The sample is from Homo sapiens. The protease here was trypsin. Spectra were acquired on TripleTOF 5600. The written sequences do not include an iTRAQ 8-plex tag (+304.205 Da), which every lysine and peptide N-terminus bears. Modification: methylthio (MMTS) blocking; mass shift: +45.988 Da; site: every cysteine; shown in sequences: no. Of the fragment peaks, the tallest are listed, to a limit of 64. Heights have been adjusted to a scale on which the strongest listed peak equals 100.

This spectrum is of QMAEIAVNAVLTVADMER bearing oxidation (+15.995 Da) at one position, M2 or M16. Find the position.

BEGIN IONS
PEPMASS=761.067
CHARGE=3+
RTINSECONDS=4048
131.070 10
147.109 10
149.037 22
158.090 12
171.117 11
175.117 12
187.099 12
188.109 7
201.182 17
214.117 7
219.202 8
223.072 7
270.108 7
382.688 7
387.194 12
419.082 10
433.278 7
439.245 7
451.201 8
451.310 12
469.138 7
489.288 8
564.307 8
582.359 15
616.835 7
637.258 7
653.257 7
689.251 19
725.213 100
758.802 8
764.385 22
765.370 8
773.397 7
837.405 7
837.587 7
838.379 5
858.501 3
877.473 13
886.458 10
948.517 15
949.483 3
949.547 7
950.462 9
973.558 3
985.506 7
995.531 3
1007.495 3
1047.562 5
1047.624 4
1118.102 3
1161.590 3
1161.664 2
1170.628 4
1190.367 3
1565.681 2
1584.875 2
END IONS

M16 is the modified position, so the peptide reads QMAEIAVNAVLTVADM[Oxidation]ER. A modification at M16 accounts for b4 at 764.385, b5 at 877.473 and b6 at 948.517, whereas one at M2 does not.

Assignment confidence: 0.99
Marked peaks: [(158.090, "y1-NH3"), (175.117, "y1"), (433.278, "b1"), (451.201, "y3"), (564.307, "b2"), (637.258, "y5"), (764.385, "b4"), (877.473, "b5"), (886.458, "y8-CH4SO"), (948.517, "b6"), (950.462, "y8"), (1047.562, "b7")]